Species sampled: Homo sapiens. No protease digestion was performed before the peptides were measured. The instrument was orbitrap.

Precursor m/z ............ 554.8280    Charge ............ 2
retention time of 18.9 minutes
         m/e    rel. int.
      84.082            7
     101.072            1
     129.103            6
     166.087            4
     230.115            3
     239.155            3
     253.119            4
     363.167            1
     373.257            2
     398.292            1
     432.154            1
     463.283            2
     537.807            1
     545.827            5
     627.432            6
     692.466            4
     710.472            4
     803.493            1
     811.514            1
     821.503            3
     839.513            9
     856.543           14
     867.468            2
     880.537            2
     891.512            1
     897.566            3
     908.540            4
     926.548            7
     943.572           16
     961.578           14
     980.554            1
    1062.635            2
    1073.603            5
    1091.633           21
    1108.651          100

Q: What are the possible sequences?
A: KIRTKTQSF
Assignment confidence: near certain, 99%
Next best: n/a

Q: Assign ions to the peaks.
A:
| m/z | ion |
|---|---|
| 84.082 | Imm-K-NH3 |
| 101.072 | Imm-Q |
| 166.087 | y1 |
| 253.119 | y2 |
| 363.167 | y3-H2O |
| 398.292 | b3 |
| 463.283 | b8-H2O²⁺ |
| 545.827 | precursor-H2O²⁺ |
| 627.432 | b5 |
| 710.472 | b6-H2O |
| 839.513 | b7-NH3 |
| 856.543 | b7 |
| 867.468 | y7 |
| 926.548 | b8-NH3 |
| 943.572 | b8 |
| 980.554 | y8 |
| 1108.651 | precursor |

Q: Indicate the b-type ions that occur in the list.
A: b3, b5, b7 and b8.